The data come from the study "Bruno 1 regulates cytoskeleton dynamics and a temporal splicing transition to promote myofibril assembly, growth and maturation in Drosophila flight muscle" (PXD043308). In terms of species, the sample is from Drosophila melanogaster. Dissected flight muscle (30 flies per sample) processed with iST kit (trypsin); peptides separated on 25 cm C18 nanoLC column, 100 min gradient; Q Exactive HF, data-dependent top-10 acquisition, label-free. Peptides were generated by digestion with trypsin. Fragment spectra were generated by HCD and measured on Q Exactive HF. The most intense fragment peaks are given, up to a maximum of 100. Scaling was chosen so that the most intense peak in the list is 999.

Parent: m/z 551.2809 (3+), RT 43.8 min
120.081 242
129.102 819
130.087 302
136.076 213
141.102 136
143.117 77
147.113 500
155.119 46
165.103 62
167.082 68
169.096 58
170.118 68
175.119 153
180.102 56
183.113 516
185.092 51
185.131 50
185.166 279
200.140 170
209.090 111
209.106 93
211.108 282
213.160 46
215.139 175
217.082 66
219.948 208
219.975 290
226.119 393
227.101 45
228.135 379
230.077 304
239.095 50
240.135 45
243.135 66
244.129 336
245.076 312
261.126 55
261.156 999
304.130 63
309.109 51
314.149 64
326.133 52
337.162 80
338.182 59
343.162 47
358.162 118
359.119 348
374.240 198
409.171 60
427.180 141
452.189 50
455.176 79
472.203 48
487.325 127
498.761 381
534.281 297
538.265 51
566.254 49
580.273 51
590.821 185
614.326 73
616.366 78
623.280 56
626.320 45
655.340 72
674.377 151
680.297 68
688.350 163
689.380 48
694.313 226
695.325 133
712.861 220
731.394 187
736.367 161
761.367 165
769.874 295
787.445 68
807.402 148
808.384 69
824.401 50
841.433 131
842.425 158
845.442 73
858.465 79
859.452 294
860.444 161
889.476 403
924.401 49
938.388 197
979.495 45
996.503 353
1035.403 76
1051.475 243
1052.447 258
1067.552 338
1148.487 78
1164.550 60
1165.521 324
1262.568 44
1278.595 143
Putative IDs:
* LNDEIAHQDELINK (firm, 99%)
Formula: C70H114N20O26 | Calculated mass: 1650.8213 Da | Mass error: -0.3 ppm | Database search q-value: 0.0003 | Stretches of unproven order: none
Identified fragments: {"y2+": 261.156, "y1-H2O+": 129.102, "y1+": 147.113, "y8++": 498.761, "b2+": 228.135, "y8+": 996.503, "NDE internal": 359.119, "y9+": 1067.552, "y2-NH3+": 244.129, "b10+": 1165.521, "DE internal": 245.076, "ND internal": 230.077, "y1-NH3+": 130.087, "y9++": 534.281, "y13++": 769.874, "y7+": 859.452, "b2-NH3+": 211.108, "y12++": 712.861, "y3+": 374.240, "y6+": 731.394, "y10++": 590.821, "EI-CO internal": 215.139, "a2+": 200.140, "y13-NH3++": 761.367, "y7-NH3+": 842.425, "b11+": 1278.595, "y7-H2O+": 841.433, "y4+": 487.325, "DEI internal": 358.162, "AH internal": 209.106, "AHQ internal": 337.162, "b4-NH3+": 455.176, "b10-NH3+": 1148.487, "y5+": 616.366, "y11++": 655.340, "EI internal": 243.135, "DE-CO internal": 217.082, "b3-NH3+": 326.133, "IA internal": 185.131, "AHQD internal": 452.189, "b4+": 472.203, "b3+": 343.162, "y8-NH3+": 979.495}